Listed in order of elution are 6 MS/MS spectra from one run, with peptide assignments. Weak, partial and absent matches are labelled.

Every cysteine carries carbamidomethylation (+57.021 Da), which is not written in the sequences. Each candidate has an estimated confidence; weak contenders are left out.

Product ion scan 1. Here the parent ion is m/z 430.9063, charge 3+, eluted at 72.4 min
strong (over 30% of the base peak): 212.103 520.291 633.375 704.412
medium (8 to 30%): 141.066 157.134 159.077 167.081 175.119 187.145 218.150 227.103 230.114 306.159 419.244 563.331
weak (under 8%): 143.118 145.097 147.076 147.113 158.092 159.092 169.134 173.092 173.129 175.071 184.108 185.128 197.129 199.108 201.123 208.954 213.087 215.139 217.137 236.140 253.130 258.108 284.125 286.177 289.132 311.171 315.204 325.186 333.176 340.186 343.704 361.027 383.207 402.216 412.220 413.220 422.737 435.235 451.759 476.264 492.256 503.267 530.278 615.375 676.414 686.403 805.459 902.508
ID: SSTLPELPYRK
Estimated probability: 90%
Bond coverage: 6 of 10
Neutral mass: 1289.697 Da
Ions assigned: 147.076 a2, 147.113 y1, 175.071 b2, 258.108 b3-H2O, 451.759 y7²⁺, 563.331 y4, 676.414 y5, 805.459 y6, 902.508 y7
Apparently also in the isolation window: GTALTLMR, 2+, precursor 431.74. Ions: 159.077 b2, 175.119 y1, 230.114 b3, 306.159 y2, 419.244 y3, 520.291 y4, 633.375 y5, 704.412 y6

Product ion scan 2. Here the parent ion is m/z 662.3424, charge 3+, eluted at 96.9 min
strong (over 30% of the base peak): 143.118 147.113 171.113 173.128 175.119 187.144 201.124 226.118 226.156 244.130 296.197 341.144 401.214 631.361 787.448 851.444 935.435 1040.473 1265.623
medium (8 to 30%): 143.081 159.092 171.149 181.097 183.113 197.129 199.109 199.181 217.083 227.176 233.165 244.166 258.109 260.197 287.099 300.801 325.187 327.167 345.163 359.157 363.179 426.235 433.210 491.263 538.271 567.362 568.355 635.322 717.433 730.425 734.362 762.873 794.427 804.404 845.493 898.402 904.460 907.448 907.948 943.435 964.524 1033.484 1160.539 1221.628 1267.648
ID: ISIFGHSM(+15.99)GGHGALICALK
Estimated probability: 90%
Bond coverage: 8 of 18
Organism: Rattus norvegicus
Neutral mass: 1984.005 Da
Ions assigned: 147.113 y1, 173.128 a2, 183.113 b2-H2O, 201.124 b2, 260.197 y2, 296.197 b3-H2O, 491.263 y4, 717.433 y6, 734.362 y14²⁺, 762.873 y15²⁺, 845.493 y8
Apparently also in the isolation window: AADTIGYPVM(+15.99)IR, 2+, precursor 661.84. Ions: 143.081 b2, 175.119 y1, 258.109 b3, 359.157 b4, 631.361 y5, 794.427 y6, 851.444 y7, 964.524 y8

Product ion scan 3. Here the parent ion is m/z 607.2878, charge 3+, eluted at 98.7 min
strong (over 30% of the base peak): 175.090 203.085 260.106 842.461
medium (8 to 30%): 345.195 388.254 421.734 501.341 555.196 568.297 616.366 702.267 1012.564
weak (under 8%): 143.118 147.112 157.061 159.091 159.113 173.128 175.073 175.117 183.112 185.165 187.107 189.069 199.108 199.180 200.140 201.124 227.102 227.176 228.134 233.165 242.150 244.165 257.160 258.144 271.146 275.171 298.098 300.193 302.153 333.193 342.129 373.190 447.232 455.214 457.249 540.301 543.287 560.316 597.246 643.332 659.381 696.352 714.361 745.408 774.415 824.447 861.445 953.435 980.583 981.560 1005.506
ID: HCQEFLGSSDVINWK
Estimated probability: 90%
Bond coverage: 11 of 14
Neutral mass: 1818.842 Da
Ions assigned: 147.112 y1, 159.091 immonium W, 298.098 b2, 333.193 y2, 447.232 y3, 543.287 y4-NH3, 555.196 b4, 560.316 y4, 659.381 y5, 702.267 b5, 774.415 y6, 861.445 y7, 1005.506 y9

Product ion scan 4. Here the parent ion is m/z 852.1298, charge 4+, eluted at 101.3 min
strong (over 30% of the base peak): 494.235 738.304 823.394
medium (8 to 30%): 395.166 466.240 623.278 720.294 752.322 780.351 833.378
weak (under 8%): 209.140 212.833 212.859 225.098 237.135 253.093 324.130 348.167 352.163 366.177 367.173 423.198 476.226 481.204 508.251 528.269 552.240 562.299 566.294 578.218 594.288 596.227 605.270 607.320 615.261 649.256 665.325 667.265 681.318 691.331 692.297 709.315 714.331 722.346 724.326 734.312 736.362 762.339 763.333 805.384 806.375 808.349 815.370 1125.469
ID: LHNPPTVNYSPNEGQMDLCITSGCQDGLCK
Estimated probability: 60%
Other possibilities: another sequence or form - 40%
Neutral mass: 3404.490 Da
Ions assigned: 348.167 b3-NH3, 352.163 y6-NH3²⁺, 1125.469 y10

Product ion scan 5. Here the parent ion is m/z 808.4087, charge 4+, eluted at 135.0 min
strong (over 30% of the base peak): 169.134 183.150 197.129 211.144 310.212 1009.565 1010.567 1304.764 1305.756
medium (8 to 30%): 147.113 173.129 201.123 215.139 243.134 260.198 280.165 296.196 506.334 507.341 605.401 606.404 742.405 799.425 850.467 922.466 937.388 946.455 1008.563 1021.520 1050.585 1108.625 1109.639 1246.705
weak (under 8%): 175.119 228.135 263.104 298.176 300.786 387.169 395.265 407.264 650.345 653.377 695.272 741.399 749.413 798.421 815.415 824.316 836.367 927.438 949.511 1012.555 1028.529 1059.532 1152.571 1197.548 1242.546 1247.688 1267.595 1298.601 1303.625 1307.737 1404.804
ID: LESEETFILEAHDAQGDVPVTVTVQDFLK
Estimated probability: 90%
Bond coverage: 10 of 28
Organism: Rattus norvegicus
Neutral mass: 3229.606 Da
Ions assigned: 147.113 y1, 215.139 a2, 243.134 b2, 260.198 y2, 407.264 y3, 650.345 y5, 749.413 y6, 836.367 b7, 850.467 y7, 1050.585 y9, 1246.705 y11

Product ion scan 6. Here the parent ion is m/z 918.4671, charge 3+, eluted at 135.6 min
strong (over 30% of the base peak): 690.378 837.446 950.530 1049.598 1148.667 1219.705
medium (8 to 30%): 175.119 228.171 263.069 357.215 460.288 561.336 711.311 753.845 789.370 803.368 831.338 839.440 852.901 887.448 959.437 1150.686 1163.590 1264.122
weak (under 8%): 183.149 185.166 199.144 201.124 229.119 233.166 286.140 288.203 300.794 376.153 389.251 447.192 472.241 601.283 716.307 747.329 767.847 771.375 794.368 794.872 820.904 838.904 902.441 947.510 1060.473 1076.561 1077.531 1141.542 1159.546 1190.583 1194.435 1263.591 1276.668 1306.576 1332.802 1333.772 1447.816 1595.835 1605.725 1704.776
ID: VKEDEDDKTVM(+15.99)DLAVVLFETATLR
Estimated probability: 99%
Bond coverage: 22 of 23
Organism: Rattus norvegicus
Neutral mass: 2752.379 Da
Ions assigned: 175.119 y1, 199.144 int VV, 201.124 int TV, 228.171 b2, 229.119 int DL, 263.069 int M(+15.99)D, 288.203 y2, 357.215 b3, 376.153 int M(+15.99)DL, 389.251 y3, 447.192 int M(+15.99)DLA, 460.288 y4, 472.241 b4, 561.336 y5, 601.283 b5, 690.378 y6, 711.311 b12²⁺, 716.307 b6, 767.847 b13²⁺, 794.368 b14-H2O²⁺, 794.872 b14-H2O²⁺+i, 803.368 b14²⁺, 831.338 b7, 837.446 y7, 852.901 b15²⁺, 902.441 b16²⁺, 950.530 y8, 959.437 b8, 1049.598 y9, 1060.473 b9, 1141.542 b10-H2O, 1148.667 y10, 1159.546 b10, 1190.583 y21-NH3²⁺, 1219.705 y11, 1306.576 b11, 1447.816 y13, 1605.725 b14

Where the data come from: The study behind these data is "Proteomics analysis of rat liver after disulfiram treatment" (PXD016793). The sample analysed here came from Rattus norvegicus. Experimental condition: strain: Sprague-Dawley; material: liver; treatment: disulfiram; dose: 100 mg/kg body weight; medium: standard diet; time: 12 weeks. The proteins underwent trypsin digestion. Fragment spectra were generated by HCD and measured on Q Exactive.